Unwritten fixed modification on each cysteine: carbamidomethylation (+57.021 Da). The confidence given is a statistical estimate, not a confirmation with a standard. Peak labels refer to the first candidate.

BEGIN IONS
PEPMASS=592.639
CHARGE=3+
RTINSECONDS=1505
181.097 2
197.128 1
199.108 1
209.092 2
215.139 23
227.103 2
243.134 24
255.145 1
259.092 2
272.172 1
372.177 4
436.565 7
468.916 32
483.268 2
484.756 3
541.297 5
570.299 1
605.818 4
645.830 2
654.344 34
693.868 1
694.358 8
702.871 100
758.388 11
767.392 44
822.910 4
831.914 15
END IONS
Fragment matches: y2 +PR at 272.172, y4 +PN at 483.268, y5 +S at 570.299, y8(2+) +NRQ at 484.756, y9(2+) +L at 541.297, y10(2+) +E at 605.818, y11(2+) +P at 654.344, y12(2+) +P at 702.871, y12(3+) at 468.916, y13(2+) +E at 767.392, y14(2+) +E at 831.914, b2 +LE at 243.134, b3 +E at 372.177, y2-17 at 255.145, y11-17(2+) at 645.830, y12-18(2+) at 693.868, y12-17(2+) at 694.358, y13-18(2+) at 758.388, y14-18(2+) at 822.910, a2 at 215.139, int(EP-28) at 199.108, int(EP-18) at 209.092, int(EP) at 227.103, int(EE) at 259.092
ID: LEEPPELNRQSPNPR
P(correct): 0.99
Runners-up: none close
Molecular formula: C75H122N24O26 | Share of listed intensity explained: 97% | Backbone bonds with an ion: 10 of 14 | Precursor neutral mass: 1774.895 Da | Order not shown by the fragments: N8-Q10, P12-N13, P14-R15

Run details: Recorded for this sample: run type: standard. MS2 fragmentation method: HCD. Origin: chemical peptide synthesis.